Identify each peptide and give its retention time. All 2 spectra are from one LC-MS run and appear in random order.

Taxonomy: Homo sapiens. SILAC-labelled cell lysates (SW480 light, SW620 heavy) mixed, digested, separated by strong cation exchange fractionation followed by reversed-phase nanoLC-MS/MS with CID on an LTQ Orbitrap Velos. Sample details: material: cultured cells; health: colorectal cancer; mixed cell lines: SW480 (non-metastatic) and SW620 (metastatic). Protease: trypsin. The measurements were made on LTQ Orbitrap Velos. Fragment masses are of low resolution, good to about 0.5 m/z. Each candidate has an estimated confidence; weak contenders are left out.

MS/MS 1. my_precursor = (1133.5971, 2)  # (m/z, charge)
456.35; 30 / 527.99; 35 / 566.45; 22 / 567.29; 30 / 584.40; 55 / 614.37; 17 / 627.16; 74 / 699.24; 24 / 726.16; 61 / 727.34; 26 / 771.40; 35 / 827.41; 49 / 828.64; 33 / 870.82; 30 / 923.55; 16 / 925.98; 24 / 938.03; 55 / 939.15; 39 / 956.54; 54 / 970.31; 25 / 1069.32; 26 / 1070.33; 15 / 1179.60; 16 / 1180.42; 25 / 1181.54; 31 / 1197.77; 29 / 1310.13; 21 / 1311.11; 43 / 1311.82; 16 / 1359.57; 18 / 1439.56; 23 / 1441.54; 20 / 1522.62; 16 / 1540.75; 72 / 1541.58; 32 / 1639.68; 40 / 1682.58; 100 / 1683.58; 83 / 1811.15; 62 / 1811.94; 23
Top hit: [Gln->pyro-Glu]-QSEAEVVTEIQLEKDQPLVK
Confidence in the match: 0.99
Marked peaks:
456.35; 30 [y4] / 527.99; 35 [b5] / 566.45; 22 [y5-H2O] / 567.29; 30 [y5-NH3] / 584.40; 55 [y5] / 614.37; 17 [none] / 627.16; 74 [b6] / 699.24; 24 [y6] / 726.16; 61 [b7] / 727.34; 26 [b7 13C] / 771.40; 35 [y13++] / 827.41; 49 [b8 or y7] / 828.64; 33 [none] / 870.82; 30 [none] / 923.55; 16 [none] / 925.98; 24 [none] / 938.03; 55 [none] / 939.15; 39 [none] / 956.54; 54 [y8 or b9] / 970.31; 25 [y17++] / 1069.32; 26 [b10 or y19-H2O++] / 1070.33; 15 [none] / 1179.60; 16 [b11-H2O or y10-H2O] / 1180.42; 25 [b11-NH3] / 1181.54; 31 [none] / 1197.77; 29 [y10] / 1310.13; 21 [none] / 1311.11; 43 [y11] / 1311.82; 16 [none] / 1359.57; 18 [none] / 1439.56; 23 [b13] / 1441.54; 20 [none] / 1522.62; 16 [none] / 1540.75; 72 [y13] / 1541.58; 32 [y13 13C] / 1639.68; 40 [y14] / 1682.58; 100 [b15] / 1683.58; 83 [b15 13C] / 1811.15; 62 [none] / 1811.94; 23 [none]
Recorded at 62.5 min

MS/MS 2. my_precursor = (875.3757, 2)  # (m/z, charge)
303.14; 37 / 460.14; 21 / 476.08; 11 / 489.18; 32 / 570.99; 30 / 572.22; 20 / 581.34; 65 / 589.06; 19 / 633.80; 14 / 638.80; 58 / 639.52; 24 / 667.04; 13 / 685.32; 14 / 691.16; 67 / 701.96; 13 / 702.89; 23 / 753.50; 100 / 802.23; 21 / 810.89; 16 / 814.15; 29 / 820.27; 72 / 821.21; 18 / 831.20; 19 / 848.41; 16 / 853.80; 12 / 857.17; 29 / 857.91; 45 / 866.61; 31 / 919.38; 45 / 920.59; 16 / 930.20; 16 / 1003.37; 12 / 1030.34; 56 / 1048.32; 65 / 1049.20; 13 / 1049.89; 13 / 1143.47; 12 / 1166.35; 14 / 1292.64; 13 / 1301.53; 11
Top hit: [Acetyl]-SDNDDIEVESDADKR
Confidence in the match: 0.99
Marked peaks:
303.14; 37 [y2] / 460.14; 21 [y8++] / 476.08; 11 [none] / 489.18; 32 [y4] / 570.99; 30 [b5-H2O] / 572.22; 20 [none] / 581.34; 65 [y10++] / 589.06; 19 [b5] / 633.80; 14 [none] / 638.80; 58 [y11++] / 639.52; 24 [none] / 667.04; 13 [none] / 685.32; 14 [none] / 691.16; 67 [y6] / 701.96; 13 [none] / 702.89; 23 [none] / 753.50; 100 [y13++] / 802.23; 21 [none] / 810.89; 16 [y14++] / 814.15; 29 [b7-NH3] / 820.27; 72 [y7] / 821.21; 18 [y7 13C] / 831.20; 19 [b7] / 848.41; 16 [none] / 853.80; 12 [none] / 857.17; 29 [none] / 857.91; 45 [none] / 866.61; 31 [p-H2O++] / 919.38; 45 [y8] / 920.59; 16 [none] / 930.20; 16 [b8] / 1003.37; 12 [none] / 1030.34; 56 [none] / 1048.32; 65 [y9] / 1049.20; 13 [y9 13C] / 1049.89; 13 [none] / 1143.47; 12 [y10-H2O] / 1166.35; 14 [none] / 1292.64; 13 [none] / 1301.53; 11 [none]
Recorded at 27.9 min